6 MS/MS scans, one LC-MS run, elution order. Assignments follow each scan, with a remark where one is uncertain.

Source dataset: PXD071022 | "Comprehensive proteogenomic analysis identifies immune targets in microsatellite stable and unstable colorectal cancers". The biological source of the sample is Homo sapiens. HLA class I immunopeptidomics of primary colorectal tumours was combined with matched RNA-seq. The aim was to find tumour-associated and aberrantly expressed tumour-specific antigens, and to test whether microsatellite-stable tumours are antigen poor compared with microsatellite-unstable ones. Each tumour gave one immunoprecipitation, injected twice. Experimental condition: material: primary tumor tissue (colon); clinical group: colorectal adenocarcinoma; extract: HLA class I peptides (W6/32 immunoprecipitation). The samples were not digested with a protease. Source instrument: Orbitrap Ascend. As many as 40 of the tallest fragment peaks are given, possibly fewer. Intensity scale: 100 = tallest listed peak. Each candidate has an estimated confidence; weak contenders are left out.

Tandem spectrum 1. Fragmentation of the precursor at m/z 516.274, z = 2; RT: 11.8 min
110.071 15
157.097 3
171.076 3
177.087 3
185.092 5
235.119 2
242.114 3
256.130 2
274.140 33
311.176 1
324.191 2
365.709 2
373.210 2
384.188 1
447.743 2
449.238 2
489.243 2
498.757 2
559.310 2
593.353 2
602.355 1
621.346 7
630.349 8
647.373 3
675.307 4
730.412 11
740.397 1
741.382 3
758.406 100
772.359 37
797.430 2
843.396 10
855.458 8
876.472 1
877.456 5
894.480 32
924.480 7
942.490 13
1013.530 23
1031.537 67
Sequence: HPRPAAQPSA (confidence 0.99)
Theoretical neutral mass: 1030.5308 Da
From protein: Mitochondrial carrier homolog 1 (MTCH1, Q9NZJ7)
Peaks accounted for:
| m/z | ion |
|---|---|
| 758.406 | b7 |
| 1031.537 | p |
| 274.140 | y3 |
| 894.480 | y9 |
| 110.071 | imm. H |
| 942.490 | b9 |
| 730.412 | a7 |
| 630.349 | b6 |
| 855.458 | b8 |
| 924.480 | b9-H2O |
| 621.346 | internal PRPAAQ |
| 877.456 | y9-NH3 |
| 185.092 | internal PS |
| 157.097 | internal PS-CO |
| 741.382 | b7-NH3 |
| 177.087 | y2 |
| 256.130 | y3-H2O |
| 447.743 | y9(2+) |
| 373.210 | b3-H2O |
| 235.119 | b2 |
| 559.310 | b5 |
| 797.430 | y8 |
| 876.472 | y9-H2O |
| 602.355 | a6 |
| 384.188 | y4-H2O |
| 740.397 | b7-H2O |

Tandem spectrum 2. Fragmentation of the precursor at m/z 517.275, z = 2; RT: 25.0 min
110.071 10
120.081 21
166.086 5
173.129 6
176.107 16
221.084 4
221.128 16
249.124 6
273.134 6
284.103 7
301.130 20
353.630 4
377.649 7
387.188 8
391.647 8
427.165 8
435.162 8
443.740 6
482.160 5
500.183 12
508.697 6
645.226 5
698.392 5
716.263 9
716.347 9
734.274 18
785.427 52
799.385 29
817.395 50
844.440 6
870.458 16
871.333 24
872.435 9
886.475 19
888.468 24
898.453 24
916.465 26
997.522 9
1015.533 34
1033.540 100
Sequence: FTSSRHTVV (confidence 0.99)
Theoretical neutral mass: 1032.5352 Da
From protein: Very-long-chain enoyl-CoA reductase (TECR, Q9NZ01)
Peaks accounted for:
| m/z | ion |
|---|---|
| 1033.540 | p |
| 785.427 | y7 |
| 817.395 | b7 |
| 799.385 | b7-H2O |
| 916.465 | b8 |
| 898.453 | b8-H2O |
| 888.468 | a8 |
| 120.081 | imm. F |
| 886.475 | y8 |
| 221.128 | a2 |
| 110.071 | imm. H |
| 716.347 | b6 |
| 249.124 | b2 |
| 443.740 | y8(2+) |
| 698.392 | y6 |

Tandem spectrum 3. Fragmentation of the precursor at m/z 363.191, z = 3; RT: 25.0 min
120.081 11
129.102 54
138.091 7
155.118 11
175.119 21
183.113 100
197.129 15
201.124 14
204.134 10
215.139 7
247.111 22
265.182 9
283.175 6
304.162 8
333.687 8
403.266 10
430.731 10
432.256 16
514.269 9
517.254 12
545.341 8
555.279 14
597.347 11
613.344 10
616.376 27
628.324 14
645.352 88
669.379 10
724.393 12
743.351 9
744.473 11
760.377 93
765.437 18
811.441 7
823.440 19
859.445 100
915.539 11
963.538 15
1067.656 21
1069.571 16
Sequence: EVVDKRNPM (confidence 0.99)
Theoretical neutral mass: 1086.5492 Da
From protein: Lethal(3)malignant brain tumor-like protein 3 (L3MBTL3, Q96JM7)
Peaks accounted for:
| m/z | ion |
|---|---|
| 859.445 | y7 |
| 760.377 | y6 |
| 645.352 | y5 |
| 247.111 | y2 |
| 823.440 | b7-H2O |
| 201.124 | a2 |
| 628.324 | y5-NH3 |
| 517.254 | y4 |
| 743.351 | y6-NH3 |
Further peaks fit a co-eluting peptide: EIVKAIKER (3+, m/z 362.56): y1 175.119, y2 304.162, y3 432.256, y4 545.341, y5 616.376, y6 744.473

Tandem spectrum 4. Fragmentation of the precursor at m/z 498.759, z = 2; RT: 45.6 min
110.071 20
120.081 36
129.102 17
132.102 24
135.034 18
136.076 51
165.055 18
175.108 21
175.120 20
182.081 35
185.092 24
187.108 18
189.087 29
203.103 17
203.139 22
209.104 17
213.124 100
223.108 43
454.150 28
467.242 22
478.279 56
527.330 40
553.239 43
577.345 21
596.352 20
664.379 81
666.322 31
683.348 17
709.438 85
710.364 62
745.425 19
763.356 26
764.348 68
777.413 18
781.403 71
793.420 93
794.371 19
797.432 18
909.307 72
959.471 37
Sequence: AHSEQLQAL (confidence 0.90)
Theoretical neutral mass: 995.5036 Da
From protein: Thioredoxin domain-containing protein 11 (TXNDC11, Q6PKC3)
Peaks accounted for:
| m/z | ion |
|---|---|
| 553.239 | b5 |
| 666.322 | b6 |
| 132.102 | y1 |
| 203.139 | y2 |
| 110.071 | imm. H |
| 209.104 | b2 |

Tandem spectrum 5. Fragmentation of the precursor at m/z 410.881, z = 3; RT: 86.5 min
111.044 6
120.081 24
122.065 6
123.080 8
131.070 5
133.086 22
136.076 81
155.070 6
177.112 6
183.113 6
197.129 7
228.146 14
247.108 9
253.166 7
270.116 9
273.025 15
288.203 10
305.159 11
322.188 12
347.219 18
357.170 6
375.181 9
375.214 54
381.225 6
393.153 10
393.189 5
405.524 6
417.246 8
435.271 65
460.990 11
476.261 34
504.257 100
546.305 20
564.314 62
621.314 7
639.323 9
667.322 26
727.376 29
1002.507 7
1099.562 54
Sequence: RAFEYEIRF (confidence 0.99)
Theoretical neutral mass: 1229.6193 Da
From protein: Mitotic checkpoint serine/threonine-protein kinase BUB1 beta (BUB1B, O60566)
Peaks accounted for:
| m/z | ion |
|---|---|
| 504.257 | b4 |
| 136.076 | imm. Y |
| 435.271 | y3 |
| 564.314 | y4 |
| 375.214 | b3 |
| 476.261 | a4 |
| 727.376 | y5 |
| 667.322 | b5 |
| 120.081 | imm. F |
| 546.305 | y4-H2O |
| 347.219 | a3 |
| 228.146 | b2 |
| 322.188 | y2 |
| 305.159 | y2-NH3 |
| 639.323 | a5 |

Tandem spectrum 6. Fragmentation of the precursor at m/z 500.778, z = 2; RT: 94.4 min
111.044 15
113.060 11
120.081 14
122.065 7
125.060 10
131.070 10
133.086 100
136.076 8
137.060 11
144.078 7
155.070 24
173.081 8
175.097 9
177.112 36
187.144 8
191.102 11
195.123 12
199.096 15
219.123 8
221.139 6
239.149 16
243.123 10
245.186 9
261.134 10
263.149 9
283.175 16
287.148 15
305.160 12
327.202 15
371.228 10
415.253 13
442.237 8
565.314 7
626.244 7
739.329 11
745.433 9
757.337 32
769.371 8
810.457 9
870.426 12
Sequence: VPWLSVQTA (confidence 0.60) or something else (confidence 0.40)
Peaks accounted for:
| m/z | ion |
|---|---|
| 191.102 | y2 |
| 810.457 | b7 |
| 565.314 | b5-H2O |